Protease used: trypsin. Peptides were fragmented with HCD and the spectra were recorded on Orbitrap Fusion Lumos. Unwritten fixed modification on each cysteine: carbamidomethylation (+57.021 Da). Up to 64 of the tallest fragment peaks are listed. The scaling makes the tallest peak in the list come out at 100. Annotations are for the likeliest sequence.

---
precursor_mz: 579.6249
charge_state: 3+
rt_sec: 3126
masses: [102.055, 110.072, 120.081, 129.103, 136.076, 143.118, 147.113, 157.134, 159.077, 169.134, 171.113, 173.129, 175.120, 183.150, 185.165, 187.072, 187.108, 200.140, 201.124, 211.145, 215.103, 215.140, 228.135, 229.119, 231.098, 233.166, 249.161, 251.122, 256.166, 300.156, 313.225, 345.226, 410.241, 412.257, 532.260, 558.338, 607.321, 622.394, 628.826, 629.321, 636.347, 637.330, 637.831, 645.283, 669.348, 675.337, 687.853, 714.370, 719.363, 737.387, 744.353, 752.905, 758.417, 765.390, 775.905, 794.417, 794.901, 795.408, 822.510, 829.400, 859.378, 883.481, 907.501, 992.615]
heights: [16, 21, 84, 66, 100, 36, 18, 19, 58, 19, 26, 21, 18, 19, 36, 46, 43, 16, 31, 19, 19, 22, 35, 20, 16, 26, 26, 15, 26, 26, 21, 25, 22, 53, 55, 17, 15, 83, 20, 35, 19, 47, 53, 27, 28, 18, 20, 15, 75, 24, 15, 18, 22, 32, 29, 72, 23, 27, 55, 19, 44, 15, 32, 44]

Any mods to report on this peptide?
No, none.

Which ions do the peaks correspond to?
136.076 Y immonium; 719.363 y12++; 159.077 a2+; 637.831 y11++; 187.072 b2+; 629.321 y11-NH3++; 775.905 y13++; 300.156 b3+; 345.226 y3+; 758.417 y7+; 628.826 y11-H2O++; 175.120 y1+; 558.338 y5+; 102.055 E immonium

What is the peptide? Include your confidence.
* DALYQEMKEANVLGR, probability 99%

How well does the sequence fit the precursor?
From the calculated m/z, 579.6260, an error of -2.0 ppm follows.